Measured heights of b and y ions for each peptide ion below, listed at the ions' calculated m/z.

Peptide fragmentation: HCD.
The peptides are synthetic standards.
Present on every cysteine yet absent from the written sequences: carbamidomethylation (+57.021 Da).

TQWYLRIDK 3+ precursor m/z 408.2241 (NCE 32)
147.113 475 "y1"
230.114 477 "b2"
262.140 198 "y2"
266.166 54 "y4++"
322.708 211 "y5++"
375.224 95 "y3"
404.240 540 "y6++"
424.724 42 "b6++"
481.266 28 "b7++"
497.279 207 "y7++"
531.325 352 "y4"
644.409 950 "y5"
807.472 999 "y6"
848.441 91 "b6"
993.552 38 "y7"

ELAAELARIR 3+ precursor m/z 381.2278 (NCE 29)
175.119 81 "y1"
243.134 19 "b2"
258.174 15 "y4++"
288.203 25 "y2"
314.716 158 "y5++"
379.238 252 "y6++"
414.756 562 "y7++"
450.275 999 "y8++"
506.817 37 "y9++"
515.341 21 "y4"
628.425 7 "y5"
698.372 7 "b7"

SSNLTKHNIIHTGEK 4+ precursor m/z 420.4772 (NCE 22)
147.113 48 "y1"
175.071 224 "b2"
217.616 22 "y4++"
289.114 23 "b3"
333.177 27 "y3"
342.687 22 "y6++"
350.189 24 "y9+++"
392.888 18 "y10+++"
399.229 53 "y7++"
415.895 74 "b11+++"
426.570 205 "y11+++"
434.225 115 "y4"
441.725 25 "b8++"
456.251 77 "y8++"
464.265 270 "y12+++"
498.267 27 "b9++"
502.279 999 "y13+++"
511.599 67 "b14+++"
524.780 112 "y9++"
531.290 531 "y14+++"
571.283 92 "y5"
623.339 50 "b11++"
639.352 198 "y11++"
684.367 103 "y6"
695.894 65 "y12++"
797.452 14 "y7"

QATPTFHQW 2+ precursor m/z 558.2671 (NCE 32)
200.103 414 "b2"
205.097 160 "y1"
301.151 249 "b3"
333.156 251 "y2"
392.193 71 "b7++"
408.195 727 "y6++"
456.222 122 "b8++"
458.719 70 "y7++"
470.215 519 "y3"
617.283 245 "y4"
718.331 327 "y5"
783.378 41 "b7"
815.383 999 "y6"
911.437 18 "b8"
916.431 348 "y7"
987.468 67 "y8"

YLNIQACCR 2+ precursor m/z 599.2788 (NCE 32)
175.119 92 "y1"
277.155 309 "b2"
335.150 74 "y2"
391.198 364 "b3"
404.184 11 "y6++"
461.205 17 "y7++"
495.180 167 "y3"
504.282 40 "b4"
517.747 9 "y8++"
566.217 416 "y4"
632.340 23 "b5"
694.276 668 "y5"
703.377 11 "b6"
807.360 373 "y6"
921.403 999 "y7"
1034.487 112 "y8"

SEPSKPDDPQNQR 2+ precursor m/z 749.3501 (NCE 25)
175.119 11 "y1"
217.082 15 "b2"
314.135 9 "b3"
401.167 40 "b4"
529.262 46 "b5"
549.270 54 "y9++"
641.313 999 "y11++"
642.332 633 "y5"
741.341 76 "b7"
757.359 80 "y6"
856.368 354 "b8"
969.438 606 "y8"
1281.618 13 "y11"